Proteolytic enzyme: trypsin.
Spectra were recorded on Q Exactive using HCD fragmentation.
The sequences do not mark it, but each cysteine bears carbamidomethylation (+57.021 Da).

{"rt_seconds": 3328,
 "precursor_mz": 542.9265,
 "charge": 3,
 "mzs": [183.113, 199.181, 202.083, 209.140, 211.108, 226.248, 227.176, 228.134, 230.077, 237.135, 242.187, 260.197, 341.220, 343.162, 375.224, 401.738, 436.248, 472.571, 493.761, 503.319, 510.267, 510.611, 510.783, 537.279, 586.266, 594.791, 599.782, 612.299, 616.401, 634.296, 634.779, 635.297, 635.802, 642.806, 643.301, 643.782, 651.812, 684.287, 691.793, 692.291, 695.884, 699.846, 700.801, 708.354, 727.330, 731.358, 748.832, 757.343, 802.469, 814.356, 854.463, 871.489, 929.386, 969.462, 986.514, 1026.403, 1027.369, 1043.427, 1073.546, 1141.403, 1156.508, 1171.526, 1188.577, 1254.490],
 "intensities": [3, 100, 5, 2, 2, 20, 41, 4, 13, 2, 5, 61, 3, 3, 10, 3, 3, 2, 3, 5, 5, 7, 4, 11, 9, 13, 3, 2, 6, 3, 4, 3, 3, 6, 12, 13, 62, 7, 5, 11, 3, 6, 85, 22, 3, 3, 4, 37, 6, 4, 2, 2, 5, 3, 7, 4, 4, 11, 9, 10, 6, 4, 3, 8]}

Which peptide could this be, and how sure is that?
{"ILNDSDS[Phospho]GELKDIK": "99%"}

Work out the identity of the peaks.
a2 at 199.181, int ND-CO at 202.083, b2 at 227.176, int LN at 228.134, int ND at 230.077, y2-H2O at 242.187, y2 at 260.197, b3 at 341.220, int LND at 343.162, y3 at 375.224, y7++ at 401.738, y8-H3PO4++ at 436.248, y9-H3PO4++ at 493.761, y4 at 503.319, precursor-H3PO4+++ at 510.267, y10-H3PO4++ at 537.279, y10++ at 586.266, y11-H3PO4++ at 594.791, y5 at 616.401, y11-H2O++ at 634.779, b12-H3PO4++ at 635.297, b12-H3PO4++ isotope at 635.802, y11++ at 643.782, y12-H3PO4++ at 651.812, b12++ at 684.287, y12-H2O++ at 691.793, y12-NH3++ at 692.291, y12++ at 700.801, y13-H3PO4++ at 708.354, b7-H3PO4 at 727.330, y13-NH3++ at 748.832, y13++ at 757.343, y7 at 802.469, y8-H3PO4 at 871.489, y8 at 969.462, y9-H3PO4 at 986.514, y10-H3PO4 at 1073.546, y10 at 1171.526, y11-H3PO4 at 1188.577

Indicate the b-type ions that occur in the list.
b2, b3 and b12.

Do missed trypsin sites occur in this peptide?
Number missed: 1, directly after K11.

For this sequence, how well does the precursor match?
Referenced to the computed m/z of 542.9256, the error is +1.7 ppm.

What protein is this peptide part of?
Uncharacterized protein (C24_LOCUS15019, A0A5S9XIU0), residues 907 to 920; number of other genes with the same peptide: 4.